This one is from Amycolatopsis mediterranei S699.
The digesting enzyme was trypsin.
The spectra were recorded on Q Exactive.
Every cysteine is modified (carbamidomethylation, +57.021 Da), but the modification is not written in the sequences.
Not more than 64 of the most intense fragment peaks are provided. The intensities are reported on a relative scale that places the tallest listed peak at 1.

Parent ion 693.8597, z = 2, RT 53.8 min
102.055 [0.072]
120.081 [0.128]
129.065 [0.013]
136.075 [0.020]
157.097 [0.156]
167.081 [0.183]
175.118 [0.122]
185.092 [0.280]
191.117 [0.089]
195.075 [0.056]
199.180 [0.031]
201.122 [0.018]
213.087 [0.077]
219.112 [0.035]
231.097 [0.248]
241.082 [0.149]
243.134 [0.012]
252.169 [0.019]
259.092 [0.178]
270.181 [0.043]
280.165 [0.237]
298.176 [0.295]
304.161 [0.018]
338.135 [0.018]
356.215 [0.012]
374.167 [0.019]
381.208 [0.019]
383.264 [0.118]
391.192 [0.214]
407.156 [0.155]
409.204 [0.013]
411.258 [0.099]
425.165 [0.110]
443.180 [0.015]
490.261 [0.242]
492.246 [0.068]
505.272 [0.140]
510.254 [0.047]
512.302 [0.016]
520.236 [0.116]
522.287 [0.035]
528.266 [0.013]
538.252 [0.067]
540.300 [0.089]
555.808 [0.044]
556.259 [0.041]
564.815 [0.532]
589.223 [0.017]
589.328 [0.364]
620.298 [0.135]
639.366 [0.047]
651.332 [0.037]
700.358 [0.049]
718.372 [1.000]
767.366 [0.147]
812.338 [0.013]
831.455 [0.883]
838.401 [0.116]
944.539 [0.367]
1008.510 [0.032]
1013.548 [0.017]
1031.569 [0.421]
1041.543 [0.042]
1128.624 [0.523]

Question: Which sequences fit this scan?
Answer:
1. EEPSLIEVVSER [99%]

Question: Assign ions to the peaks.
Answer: y1 (175.118); y2 (304.161); y3 (391.192); y4 (490.261); y5 (589.328); y6 (718.372); y7 (831.455); y8 (944.539); y9 (1031.569); y10 (1128.624); y10++ (564.815); b2 (259.092); b4 (443.180); b5 (556.259); y3-NH3 (374.167); y6-H2O (700.358); y10-H2O++ (555.808); b2-H2O (241.082); b3-H2O (338.135); b4-H2O (425.165); b5-H2O (538.252); b6-H2O (651.332); a1 (102.055); a2 (231.097); a5 (528.266); internal PS-CO (157.097); internal PS-H2O (167.081); internal PS (185.092); internal SL (201.122); internal IE (243.134); internal PSL-H2O (280.165); internal PSL (298.176); internal LIE (356.215); internal PSLI (411.258); internal PSLIE (540.300); internal PSLIEV (639.366)

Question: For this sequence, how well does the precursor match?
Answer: Computed m/z 693.8592, giving +0.7 ppm error.